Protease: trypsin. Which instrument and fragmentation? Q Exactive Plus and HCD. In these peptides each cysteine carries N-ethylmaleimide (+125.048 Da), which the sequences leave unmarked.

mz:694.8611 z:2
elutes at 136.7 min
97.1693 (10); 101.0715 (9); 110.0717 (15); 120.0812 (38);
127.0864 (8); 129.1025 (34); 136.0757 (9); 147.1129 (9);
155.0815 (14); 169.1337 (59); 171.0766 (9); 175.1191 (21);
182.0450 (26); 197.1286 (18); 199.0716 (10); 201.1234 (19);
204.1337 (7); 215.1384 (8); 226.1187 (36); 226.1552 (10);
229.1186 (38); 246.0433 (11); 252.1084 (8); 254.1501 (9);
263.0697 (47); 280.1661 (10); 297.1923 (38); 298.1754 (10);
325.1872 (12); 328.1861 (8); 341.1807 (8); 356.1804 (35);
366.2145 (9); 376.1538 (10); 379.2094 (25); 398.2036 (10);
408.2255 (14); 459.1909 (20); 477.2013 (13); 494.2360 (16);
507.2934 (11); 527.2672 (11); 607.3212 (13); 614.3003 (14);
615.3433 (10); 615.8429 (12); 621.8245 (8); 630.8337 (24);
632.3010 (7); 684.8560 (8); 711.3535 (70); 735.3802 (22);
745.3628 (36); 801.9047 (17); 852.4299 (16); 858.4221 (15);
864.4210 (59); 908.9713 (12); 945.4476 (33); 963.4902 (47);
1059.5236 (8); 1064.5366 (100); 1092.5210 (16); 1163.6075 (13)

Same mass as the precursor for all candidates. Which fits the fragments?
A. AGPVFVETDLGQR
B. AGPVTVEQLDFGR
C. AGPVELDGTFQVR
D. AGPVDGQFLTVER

Answer: B
The b and y ions that match come to 6 for A, 12 for B, 6 for C and 6 for D.

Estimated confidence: 99%
Ions assigned: y1 at 175.12, y3 at 379.21, y4 at 494.24, y5 at 607.32, y6 at 735.38, y7 at 864.42, y8 at 963.49, y9 at 1064.54, y10 at 1163.61, y11 2+ at 630.83, b3 at 226.12, b4 at 325.19, y11-H2O 2+ at 621.82, b5-H2O at 408.23, b6-H2O at 507.29, a2 at 101.07, a4 at 297.19, internal-GPV at 254.15, internal-PVT-H2O at 280.17, internal-PVT at 298.18, immonium F at 120.08